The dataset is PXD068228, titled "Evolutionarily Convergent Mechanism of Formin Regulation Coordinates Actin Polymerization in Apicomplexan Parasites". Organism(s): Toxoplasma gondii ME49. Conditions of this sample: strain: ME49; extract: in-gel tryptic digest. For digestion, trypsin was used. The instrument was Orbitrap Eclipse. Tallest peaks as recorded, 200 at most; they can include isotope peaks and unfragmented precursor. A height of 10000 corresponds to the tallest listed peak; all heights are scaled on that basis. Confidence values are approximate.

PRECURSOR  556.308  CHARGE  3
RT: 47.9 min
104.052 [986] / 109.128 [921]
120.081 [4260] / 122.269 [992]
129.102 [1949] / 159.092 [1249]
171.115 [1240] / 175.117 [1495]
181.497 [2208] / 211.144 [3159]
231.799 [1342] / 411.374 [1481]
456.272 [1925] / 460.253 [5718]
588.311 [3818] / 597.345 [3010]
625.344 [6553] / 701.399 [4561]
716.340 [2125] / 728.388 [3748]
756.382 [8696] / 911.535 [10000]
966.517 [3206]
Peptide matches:
1) RPASAAAMPLLQPSTR (probable)
Share of listed intensity explained: 76%; Protein match: Uncharacterized protein (TGME49_230340, S8GB40); Order not fixed by the main ion series: R1-A7, P9-L10, P13-T15
Identified fragments:
| m/z | ion |
|---|---|
| 175.117 | y1 |
| 460.253 | y4 |
| 588.311 | y5 |
| 701.399 | y6 |
| 911.535 | y8 |
| 456.272 | y8²⁺ |
| 625.344 | b7 |
| 756.382 | b8 |
| 966.517 | b10 |
| 597.345 | a7 |
| 728.388 | a8 |
| 211.144 | internal PL |
| 104.052 | imm M |